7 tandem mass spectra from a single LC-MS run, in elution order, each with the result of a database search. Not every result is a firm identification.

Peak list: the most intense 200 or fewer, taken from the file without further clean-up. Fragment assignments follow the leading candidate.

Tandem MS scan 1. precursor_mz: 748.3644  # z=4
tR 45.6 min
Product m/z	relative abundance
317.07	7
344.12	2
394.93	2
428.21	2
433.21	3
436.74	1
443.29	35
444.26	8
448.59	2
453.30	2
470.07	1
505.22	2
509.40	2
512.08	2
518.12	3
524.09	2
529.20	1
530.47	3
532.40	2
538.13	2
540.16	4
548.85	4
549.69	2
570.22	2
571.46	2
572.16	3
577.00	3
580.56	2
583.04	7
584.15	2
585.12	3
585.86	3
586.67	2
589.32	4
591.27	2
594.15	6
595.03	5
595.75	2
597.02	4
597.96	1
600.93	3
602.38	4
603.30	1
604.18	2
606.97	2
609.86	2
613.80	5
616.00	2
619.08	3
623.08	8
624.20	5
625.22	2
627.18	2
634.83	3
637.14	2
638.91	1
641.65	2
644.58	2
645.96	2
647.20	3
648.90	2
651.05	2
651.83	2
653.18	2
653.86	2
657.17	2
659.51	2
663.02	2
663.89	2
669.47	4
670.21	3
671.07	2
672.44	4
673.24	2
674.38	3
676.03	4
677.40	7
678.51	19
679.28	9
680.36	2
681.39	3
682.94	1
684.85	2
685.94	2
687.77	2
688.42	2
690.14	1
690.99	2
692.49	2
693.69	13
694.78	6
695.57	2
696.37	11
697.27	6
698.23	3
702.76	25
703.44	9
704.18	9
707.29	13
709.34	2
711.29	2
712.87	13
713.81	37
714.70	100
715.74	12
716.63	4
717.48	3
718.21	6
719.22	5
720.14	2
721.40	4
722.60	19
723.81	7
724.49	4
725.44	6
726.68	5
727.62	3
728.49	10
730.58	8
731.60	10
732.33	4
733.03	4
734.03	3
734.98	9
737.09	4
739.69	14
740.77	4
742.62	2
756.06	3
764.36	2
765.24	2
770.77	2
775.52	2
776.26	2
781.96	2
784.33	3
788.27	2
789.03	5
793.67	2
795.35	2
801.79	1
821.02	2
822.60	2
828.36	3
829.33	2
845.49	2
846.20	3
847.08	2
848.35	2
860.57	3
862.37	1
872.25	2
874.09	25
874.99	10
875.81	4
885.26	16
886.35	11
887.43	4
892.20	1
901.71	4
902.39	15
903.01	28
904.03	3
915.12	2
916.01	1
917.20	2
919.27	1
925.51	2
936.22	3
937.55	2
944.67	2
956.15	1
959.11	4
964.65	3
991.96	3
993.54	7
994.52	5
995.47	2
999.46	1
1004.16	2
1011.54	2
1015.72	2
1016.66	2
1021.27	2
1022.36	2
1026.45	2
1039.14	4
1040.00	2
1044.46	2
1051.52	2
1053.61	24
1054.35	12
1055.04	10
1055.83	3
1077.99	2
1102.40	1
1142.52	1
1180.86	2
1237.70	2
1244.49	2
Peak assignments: y8 885.26, y8 2+ 443.29, y13 2+ 704.18, y16 2+ +PE(+57.02)G 874.09, y17 2+ +G 902.39, b21 2+ 1053.61, b21 3+ 702.76, y8 isotope 886.35
Best candidate: ASGKPVAATMC(+57.02)IGPE(+57.02)GDLHGVPPGEC(+57.02)AVR, less likely / ASGKPVAATMC(+57.02)IGPEGDLH(+57.02)GVPPGEC(+57.02)AVR, less likely / ASGKPVAATMC(+57.02)IGPEGD(+57.02)LHGVPPGEC(+57.02)AVR, less likely

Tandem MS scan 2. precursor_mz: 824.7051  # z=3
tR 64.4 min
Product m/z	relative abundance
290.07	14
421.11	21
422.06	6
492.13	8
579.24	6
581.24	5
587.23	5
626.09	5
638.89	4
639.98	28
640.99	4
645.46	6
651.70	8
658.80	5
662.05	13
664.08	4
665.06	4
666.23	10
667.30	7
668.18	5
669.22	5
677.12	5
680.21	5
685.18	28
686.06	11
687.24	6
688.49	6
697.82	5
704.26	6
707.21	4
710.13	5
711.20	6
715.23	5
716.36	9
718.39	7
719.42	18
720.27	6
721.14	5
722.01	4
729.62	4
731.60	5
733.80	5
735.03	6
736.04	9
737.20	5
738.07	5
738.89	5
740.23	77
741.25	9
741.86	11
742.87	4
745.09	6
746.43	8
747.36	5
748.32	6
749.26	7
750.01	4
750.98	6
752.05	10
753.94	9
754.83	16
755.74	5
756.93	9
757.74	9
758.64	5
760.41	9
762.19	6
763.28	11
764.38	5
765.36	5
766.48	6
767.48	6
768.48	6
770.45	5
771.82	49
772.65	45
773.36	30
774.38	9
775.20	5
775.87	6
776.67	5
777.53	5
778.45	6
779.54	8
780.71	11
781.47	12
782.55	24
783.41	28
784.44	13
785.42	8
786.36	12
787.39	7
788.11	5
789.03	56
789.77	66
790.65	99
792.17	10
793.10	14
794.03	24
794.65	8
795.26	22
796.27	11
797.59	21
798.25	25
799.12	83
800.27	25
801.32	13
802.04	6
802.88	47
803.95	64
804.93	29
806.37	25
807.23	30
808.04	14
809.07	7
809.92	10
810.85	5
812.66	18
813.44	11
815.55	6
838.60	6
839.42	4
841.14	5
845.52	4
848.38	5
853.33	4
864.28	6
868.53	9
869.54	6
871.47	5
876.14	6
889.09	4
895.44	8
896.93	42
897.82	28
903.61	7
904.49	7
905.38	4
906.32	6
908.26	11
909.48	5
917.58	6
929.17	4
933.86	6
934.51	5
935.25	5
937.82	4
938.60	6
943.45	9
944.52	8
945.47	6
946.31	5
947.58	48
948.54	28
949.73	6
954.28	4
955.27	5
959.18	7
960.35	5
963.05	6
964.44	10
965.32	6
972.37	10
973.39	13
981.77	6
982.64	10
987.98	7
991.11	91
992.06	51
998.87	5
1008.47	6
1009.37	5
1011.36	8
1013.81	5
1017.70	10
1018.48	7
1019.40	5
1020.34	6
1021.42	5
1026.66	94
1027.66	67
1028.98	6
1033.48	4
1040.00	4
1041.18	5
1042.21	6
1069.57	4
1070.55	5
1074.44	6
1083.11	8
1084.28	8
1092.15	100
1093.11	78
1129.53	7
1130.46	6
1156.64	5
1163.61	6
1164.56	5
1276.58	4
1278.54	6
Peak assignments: y6 773.36, y8 +GI 943.45, y10 +GE 1129.53, y11 +F 1276.58, y13 2+ +AC(+57.02) 754.83, y14 2+ +V 803.95, y16 2+ +GE 896.93, y18 2+ +ST 991.11, y19 2+ +A 1026.66, y20 2+ +M 1092.15, b2 +C(+57.02)E 290.07, b3 +M 421.11, b4 +A 492.13, b6 +ST 680.21, b15 2+ 794.03, y15 2+ or y7-H2O 868.53, y17 2+ or b17 2+ 947.58, b3 isotope 422.06, y6 isotope 774.38, y10 isotope 1130.46
Best candidate: C(+57.02)EMASTGEVAC(+57.02)FGEGIH(+57.02)TAFLK, about even / C(+57.02)EMASTGEVAC(+57.02)FGE(+57.02)GIHTAFLK, less likely

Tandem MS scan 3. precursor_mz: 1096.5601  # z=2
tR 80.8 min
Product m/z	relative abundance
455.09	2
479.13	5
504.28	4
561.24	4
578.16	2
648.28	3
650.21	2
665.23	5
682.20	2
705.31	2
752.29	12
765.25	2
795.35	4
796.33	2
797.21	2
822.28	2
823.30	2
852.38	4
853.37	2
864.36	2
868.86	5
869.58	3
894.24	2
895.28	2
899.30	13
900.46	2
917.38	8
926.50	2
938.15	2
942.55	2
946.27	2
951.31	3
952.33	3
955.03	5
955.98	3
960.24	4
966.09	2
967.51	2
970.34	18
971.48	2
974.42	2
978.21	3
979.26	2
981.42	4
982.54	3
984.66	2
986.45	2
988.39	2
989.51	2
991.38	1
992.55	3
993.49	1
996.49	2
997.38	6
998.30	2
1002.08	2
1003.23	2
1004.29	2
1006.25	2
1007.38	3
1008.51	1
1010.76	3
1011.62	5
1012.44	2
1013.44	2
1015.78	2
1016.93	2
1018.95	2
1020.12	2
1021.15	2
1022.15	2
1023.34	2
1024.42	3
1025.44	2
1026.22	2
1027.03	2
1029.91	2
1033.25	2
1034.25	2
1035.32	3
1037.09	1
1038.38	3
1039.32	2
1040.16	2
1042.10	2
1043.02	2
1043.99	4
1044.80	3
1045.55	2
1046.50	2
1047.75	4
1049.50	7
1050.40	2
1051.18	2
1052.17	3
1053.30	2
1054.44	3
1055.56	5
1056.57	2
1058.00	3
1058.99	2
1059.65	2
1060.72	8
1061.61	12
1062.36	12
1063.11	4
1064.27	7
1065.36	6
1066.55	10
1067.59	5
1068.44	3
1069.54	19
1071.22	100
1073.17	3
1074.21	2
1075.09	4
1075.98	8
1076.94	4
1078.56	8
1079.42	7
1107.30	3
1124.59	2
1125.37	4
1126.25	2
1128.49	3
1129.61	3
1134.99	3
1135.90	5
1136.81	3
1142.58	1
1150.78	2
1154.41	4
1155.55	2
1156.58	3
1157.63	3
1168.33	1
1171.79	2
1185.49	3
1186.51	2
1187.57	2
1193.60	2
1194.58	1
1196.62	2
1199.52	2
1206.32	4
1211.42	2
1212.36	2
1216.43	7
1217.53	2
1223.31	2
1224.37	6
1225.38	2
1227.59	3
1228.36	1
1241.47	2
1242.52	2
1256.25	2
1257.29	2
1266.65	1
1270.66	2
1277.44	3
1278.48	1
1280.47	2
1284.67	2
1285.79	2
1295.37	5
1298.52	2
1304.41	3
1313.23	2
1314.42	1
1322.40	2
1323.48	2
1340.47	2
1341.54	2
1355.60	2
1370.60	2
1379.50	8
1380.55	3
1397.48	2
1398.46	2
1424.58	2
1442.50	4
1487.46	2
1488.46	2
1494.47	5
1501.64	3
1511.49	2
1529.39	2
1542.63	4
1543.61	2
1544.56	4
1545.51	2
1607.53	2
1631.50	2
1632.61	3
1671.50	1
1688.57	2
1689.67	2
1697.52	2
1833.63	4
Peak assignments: no ion series assigned
Best candidate: unknown

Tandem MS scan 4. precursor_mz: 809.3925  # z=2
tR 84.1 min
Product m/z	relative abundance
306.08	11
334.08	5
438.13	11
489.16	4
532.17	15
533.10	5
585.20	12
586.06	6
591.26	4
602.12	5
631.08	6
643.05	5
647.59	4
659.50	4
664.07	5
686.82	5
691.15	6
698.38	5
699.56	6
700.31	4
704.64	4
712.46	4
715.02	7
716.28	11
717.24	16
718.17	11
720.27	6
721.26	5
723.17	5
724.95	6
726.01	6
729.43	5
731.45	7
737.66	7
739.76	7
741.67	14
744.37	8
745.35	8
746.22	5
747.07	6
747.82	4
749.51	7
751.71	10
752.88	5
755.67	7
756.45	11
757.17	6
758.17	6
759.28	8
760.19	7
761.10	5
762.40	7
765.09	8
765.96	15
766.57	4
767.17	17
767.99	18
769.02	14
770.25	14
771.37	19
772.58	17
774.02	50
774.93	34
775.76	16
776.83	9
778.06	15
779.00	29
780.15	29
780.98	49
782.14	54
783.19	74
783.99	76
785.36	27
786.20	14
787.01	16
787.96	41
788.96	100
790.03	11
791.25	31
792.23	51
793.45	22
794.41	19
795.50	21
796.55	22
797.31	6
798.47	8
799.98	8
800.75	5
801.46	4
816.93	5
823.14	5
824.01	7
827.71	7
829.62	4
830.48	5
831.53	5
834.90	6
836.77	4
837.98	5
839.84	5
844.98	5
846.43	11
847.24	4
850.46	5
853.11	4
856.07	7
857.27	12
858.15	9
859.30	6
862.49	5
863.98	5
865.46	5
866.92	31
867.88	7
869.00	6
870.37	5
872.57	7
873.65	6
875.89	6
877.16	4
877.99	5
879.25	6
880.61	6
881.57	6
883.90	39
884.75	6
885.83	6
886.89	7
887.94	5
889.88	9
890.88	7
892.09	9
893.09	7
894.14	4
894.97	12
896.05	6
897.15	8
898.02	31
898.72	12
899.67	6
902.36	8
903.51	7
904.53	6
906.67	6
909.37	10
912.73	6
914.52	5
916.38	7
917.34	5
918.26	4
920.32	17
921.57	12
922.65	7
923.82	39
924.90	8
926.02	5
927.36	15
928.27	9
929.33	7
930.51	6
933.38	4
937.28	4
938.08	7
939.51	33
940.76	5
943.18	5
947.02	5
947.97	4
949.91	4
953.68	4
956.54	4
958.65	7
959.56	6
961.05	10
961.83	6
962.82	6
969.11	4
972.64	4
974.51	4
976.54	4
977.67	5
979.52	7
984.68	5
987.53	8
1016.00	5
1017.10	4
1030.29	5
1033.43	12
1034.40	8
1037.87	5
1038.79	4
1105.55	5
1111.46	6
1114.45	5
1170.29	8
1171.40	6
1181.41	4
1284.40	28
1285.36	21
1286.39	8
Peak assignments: y4 438.13, y5 +F 585.20, y6 +I 698.38, y8 +DN 927.36, b7 920.32, b8 +I 1033.43, b7-H2O 902.36, a2 306.08, y5 isotope 586.06, y8 isotope 928.27, b8 isotope 1034.40
Best candidate: (+57.02)-YLNGWDNIFSFGK, less likely

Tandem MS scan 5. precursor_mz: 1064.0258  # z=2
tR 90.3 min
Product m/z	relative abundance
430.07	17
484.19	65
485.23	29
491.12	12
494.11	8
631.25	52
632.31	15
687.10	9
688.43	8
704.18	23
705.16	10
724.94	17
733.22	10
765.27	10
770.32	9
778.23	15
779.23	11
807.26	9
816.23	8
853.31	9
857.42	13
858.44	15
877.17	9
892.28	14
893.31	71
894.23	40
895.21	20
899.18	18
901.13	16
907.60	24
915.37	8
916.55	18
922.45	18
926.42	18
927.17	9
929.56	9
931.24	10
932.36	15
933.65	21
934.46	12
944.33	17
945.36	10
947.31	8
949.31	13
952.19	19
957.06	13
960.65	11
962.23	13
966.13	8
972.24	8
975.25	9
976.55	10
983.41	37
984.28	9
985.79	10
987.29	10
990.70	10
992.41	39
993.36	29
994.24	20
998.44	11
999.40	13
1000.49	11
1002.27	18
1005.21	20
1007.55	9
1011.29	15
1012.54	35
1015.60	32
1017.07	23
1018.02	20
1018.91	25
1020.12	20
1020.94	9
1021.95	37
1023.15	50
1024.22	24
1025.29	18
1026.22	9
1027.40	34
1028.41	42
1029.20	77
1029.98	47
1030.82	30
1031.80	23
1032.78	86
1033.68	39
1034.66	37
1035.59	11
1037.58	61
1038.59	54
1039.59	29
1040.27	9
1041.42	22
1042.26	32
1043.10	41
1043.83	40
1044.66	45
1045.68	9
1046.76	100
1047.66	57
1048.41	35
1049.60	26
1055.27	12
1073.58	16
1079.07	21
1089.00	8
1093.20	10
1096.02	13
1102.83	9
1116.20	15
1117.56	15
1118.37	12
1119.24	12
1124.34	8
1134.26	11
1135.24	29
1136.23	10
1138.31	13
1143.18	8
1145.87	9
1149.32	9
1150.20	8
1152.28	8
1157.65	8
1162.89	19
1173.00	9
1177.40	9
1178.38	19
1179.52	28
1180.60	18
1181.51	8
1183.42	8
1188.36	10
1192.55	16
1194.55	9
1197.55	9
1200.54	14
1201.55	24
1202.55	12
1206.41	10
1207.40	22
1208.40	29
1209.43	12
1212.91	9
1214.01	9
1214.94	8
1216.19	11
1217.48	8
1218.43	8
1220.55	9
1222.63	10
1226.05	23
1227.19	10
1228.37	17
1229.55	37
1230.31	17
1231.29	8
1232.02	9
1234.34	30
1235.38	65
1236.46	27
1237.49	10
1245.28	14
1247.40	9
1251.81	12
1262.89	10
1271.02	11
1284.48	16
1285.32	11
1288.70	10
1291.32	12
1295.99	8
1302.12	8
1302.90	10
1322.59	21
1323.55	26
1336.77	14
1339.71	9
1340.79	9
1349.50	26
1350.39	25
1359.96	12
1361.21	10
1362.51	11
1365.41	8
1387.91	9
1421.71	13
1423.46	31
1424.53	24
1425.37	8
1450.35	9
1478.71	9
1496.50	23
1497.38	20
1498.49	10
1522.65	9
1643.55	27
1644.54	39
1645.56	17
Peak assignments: y4 484.19, y5 +F 631.25, y7 +DF 893.31, y8 +V 992.41, y11 +GN(+0.98)A 1235.38, y12 +S 1322.59, y13 +T 1423.46, y14 +V 1522.65, b4 491.12, b6 +NV 704.18, b8 +TS 892.28, b9 +G 949.31, b12 +N(+0.98)AV 1234.34, b13 +D 1349.50, b14 +F 1496.50, b15 +F 1643.55, y4 isotope 485.23, y5 isotope 632.31, b6 isotope 705.16, y7 isotope 894.23, y8 isotope 993.36, y11 isotope 1236.46, b13 isotope 1350.39, y13 isotope 1424.53, b14 isotope 1497.38
Best candidate: DFVENVTSGN(+0.98)AVDFFPVLR, highly likely
Modified residues: deamidation on N10
Formula: C97H143N23O31
Share of listed intensity explained: 19%
Stretches of unproven order: D1-E4, N10-A11, P16-R19

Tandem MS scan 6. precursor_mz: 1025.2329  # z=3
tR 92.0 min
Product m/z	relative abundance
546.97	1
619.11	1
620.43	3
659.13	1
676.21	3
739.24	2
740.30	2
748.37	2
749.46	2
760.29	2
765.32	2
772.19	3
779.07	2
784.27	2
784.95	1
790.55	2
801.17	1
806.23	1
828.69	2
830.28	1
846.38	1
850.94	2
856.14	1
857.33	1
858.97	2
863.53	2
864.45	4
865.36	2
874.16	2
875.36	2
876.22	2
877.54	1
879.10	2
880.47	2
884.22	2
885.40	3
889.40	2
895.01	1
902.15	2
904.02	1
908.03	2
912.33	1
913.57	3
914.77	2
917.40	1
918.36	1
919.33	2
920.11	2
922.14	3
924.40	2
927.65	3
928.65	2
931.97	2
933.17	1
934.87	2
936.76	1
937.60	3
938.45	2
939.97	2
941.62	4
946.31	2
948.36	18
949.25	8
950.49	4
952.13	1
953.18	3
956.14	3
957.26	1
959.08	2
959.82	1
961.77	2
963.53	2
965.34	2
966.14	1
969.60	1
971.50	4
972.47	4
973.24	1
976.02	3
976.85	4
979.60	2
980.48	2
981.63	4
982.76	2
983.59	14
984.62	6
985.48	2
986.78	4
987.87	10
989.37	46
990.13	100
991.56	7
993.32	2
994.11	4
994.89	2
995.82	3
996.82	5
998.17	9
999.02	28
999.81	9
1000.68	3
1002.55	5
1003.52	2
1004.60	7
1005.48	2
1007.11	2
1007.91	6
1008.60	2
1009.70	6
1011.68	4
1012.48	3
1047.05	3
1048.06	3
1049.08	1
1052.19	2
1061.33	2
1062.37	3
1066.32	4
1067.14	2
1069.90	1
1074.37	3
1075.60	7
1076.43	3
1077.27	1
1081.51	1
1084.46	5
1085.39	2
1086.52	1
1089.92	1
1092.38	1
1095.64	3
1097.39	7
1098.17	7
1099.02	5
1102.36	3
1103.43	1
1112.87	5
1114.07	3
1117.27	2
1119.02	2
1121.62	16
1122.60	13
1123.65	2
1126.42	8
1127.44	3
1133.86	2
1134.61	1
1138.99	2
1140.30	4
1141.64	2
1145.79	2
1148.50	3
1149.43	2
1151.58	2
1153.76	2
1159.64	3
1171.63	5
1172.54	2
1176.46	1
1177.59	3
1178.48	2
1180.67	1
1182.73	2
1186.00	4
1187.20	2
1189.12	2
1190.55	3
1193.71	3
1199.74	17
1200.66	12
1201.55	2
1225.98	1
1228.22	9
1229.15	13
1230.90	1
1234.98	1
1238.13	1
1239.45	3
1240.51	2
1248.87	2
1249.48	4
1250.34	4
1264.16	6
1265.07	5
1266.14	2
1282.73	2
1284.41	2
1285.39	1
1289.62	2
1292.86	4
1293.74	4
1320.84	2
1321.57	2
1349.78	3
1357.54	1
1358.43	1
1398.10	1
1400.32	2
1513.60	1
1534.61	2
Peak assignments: y11 1182.73, y23 2+ 1199.74
Best candidate: (+57.02)-YVNLEGFTQPVAVFLGVPFAKPPLGSLR, less likely

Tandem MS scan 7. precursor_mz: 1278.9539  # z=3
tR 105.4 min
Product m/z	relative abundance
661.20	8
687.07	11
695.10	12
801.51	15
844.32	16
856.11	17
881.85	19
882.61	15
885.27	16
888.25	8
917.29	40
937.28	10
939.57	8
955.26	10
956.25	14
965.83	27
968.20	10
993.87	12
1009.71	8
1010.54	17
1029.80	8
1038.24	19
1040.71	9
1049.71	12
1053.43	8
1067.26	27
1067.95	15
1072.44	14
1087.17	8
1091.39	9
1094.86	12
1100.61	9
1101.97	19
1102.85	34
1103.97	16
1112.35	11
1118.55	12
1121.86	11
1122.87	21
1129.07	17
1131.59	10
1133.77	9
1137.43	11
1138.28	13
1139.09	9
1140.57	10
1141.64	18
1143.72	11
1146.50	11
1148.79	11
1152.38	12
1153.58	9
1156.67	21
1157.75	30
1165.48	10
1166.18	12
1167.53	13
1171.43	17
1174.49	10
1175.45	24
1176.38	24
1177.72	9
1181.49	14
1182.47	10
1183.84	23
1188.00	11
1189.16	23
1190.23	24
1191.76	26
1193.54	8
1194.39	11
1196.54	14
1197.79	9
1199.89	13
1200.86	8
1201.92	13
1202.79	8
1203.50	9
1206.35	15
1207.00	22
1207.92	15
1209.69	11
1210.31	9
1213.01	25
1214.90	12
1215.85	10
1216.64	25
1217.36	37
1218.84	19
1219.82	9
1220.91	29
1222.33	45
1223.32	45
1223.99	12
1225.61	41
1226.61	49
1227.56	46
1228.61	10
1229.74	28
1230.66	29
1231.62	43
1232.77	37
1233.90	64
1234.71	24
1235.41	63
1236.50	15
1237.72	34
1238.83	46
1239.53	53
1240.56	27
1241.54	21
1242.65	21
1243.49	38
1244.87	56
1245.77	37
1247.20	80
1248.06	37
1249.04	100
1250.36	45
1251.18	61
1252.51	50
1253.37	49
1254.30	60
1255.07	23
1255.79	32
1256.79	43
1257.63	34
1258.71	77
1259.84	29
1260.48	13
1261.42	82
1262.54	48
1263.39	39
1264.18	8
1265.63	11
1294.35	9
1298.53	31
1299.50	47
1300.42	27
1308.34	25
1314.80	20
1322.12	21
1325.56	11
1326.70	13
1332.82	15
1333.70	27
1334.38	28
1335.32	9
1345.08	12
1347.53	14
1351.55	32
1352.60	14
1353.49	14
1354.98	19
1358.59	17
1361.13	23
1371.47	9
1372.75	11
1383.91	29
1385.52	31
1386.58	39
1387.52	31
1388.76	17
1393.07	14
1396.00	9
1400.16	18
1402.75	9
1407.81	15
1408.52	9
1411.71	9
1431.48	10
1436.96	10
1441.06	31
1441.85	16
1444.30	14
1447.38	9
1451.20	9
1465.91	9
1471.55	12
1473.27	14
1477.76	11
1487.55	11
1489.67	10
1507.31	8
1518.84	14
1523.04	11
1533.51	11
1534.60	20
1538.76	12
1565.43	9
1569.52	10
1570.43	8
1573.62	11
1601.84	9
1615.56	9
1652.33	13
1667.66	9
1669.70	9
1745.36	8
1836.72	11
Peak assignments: y11 1298.53, y12 +S 1385.52, y19 2+ 1009.71, y28 2+ 1533.51, b10 1171.43
Best candidate: ILEDLNAWSEAQNFANSVAC(+57.02)GSASPAELVQC(+57.02)LLQK selected as M+1, less likely / ILEDLNAWSEAQNFANSVAC(+57.02)GSASPAELVQ(+0.98)C(+57.02)LLQK, less likely / ILEDLNAWSEAQN(+0.98)FANSVAC(+57.02)GSASPAELVQC(+57.02)LLQK, less likely

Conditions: The sample: material: liver. Proteins were cut into peptides with trypsin. Fragmentation | CID. Fragments were measured at unit resolution, so match them within 0.5 m/z.